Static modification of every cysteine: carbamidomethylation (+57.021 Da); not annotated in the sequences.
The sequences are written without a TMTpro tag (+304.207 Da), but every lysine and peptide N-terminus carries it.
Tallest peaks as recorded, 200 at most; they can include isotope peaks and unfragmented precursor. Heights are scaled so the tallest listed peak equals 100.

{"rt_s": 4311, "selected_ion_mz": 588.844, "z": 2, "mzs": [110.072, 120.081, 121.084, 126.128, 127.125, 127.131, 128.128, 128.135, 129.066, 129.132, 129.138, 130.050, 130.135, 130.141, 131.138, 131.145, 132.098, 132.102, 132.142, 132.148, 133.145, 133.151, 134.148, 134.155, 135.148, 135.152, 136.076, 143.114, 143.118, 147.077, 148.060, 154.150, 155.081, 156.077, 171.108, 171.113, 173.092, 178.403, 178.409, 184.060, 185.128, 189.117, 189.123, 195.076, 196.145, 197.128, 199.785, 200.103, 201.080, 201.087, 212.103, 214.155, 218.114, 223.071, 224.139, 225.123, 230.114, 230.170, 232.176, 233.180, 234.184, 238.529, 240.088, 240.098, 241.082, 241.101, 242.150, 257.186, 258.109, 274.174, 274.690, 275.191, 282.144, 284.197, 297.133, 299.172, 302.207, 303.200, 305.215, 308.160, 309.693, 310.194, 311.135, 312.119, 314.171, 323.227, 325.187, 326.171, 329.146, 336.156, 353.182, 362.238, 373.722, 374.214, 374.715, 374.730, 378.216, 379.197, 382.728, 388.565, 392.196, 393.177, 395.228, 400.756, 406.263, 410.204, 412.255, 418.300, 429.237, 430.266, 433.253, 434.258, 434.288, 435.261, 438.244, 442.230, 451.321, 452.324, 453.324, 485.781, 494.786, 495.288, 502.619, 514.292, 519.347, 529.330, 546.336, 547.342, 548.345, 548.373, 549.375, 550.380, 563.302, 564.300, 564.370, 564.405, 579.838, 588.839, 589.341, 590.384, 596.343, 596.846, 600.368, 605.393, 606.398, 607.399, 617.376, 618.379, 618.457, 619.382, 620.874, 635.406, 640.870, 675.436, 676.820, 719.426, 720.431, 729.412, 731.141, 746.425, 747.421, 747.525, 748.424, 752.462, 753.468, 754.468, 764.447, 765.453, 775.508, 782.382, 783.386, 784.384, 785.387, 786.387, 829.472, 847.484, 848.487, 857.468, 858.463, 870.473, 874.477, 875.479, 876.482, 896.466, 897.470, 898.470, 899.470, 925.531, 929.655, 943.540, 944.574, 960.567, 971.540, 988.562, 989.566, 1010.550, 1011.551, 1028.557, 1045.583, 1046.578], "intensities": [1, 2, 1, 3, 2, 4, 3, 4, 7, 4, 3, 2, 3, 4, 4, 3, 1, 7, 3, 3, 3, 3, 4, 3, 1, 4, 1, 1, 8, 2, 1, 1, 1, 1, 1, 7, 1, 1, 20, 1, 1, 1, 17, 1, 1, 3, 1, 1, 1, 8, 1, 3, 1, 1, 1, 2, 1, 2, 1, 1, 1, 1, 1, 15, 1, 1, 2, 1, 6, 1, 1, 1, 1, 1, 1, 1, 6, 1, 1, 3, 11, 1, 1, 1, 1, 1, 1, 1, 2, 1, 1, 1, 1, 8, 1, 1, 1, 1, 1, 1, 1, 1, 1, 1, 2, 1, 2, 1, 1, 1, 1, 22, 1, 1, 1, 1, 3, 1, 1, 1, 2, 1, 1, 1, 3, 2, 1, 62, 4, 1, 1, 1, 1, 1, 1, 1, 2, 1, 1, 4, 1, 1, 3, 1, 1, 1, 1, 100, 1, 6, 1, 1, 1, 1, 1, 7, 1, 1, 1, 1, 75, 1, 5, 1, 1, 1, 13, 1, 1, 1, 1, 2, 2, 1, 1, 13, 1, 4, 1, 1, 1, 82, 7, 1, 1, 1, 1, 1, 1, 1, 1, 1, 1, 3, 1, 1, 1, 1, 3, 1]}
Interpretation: ELAEQLGL 99%
Modifications: only the fixed ones
Calculated monoisotopic mass: 1175.6722 Da
Matched intensity: 76%
Bonds covered: 7 of 7
Protein match: Eukaryotic translation initiation factor 3 subunit G (EIF3G, O75821)
Location: 181-188
Organism: Homo sapiens
Measured neutral mass: 1175.673 Da
Specificity: one end was not made by the enzyme
Residues the ladder does not order: none
Identified fragments: {"126.128": "reporter", "127.125": "reporter", "127.131": "reporter", "128.128": "reporter", "128.135": "reporter", "129.132": "reporter", "129.138": "reporter", "130.135": "reporter", "130.141": "reporter", "131.138": "reporter", "131.145": "reporter", "132.142": "reporter", "132.148": "reporter", "133.145": "reporter", "133.151": "reporter", "134.148": "reporter", "134.155": "reporter", "135.148": "reporter", "135.152": "reporter", "171.113": "y2-H2O", "173.092": "internal-AE-CO", "185.128": "internal-LA", "189.123": "y2", "201.087": "internal-AE", "214.155": "internal-QL-CO", "230.114": "internal-EQ-CO", "240.098": "internal-EQ-H2O", "241.101": "internal-EQ-H2O 13C", "242.150": "internal-QL", "258.109": "internal-EQ", "284.197": "y3-H2O", "299.172": "internal-QLG", "302.207": "y3", "305.215": "cleaved tag", "311.135": "internal-AEQ-H2O", "314.171": "internal-LAE", "329.146": "internal-AEQ", "406.263": "a1", "412.255": "y4-H2O", "430.266": "y4", "434.258": "b1", "435.261": "b1 13C", "442.230": "internal-LAEQ", "519.347": "a2", "529.330": "b2-H2O", "547.342": "b2", "548.345": "b2 13C", "579.838": "precursor-H2O²⁺", "588.839": "precursor²⁺", "589.341": "precursor²⁺ 13C", "600.368": "b3-H2O", "618.379": "b3", "619.382": "b3 13C", "719.426": "a4", "720.431": "a4 13C", "729.412": "b4-H2O", "747.421": "b4", "748.424": "b4 13C", "847.484": "a5", "848.487": "a5 13C", "857.468": "b5-H2O", "875.479": "b5", "876.482": "b5 13C", "960.567": "a6", "971.540": "b6-NH3", "988.562": "b6", "989.566": "b6 13C", "1028.557": "b7-NH3", "1045.583": "b7", "1046.578": "b7 13C"}

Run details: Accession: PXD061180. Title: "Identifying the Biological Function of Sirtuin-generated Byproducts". The analysed material came from Homo sapiens. Conditions of this sample: strain: HCT116; material: cell lysate; extract: soluble fraction after 48-58 °C heat gradient; multiplexed treatments: water control, O-acetyl-ADP-ribose, ADP-ribose, nicotinamide, NAD, AMP (1 mM each). Enzymatic digestion was performed using trypsin. Tandem mass spectra were obtained on Orbitrap Fusion Lumos by means of HCD fragmentation.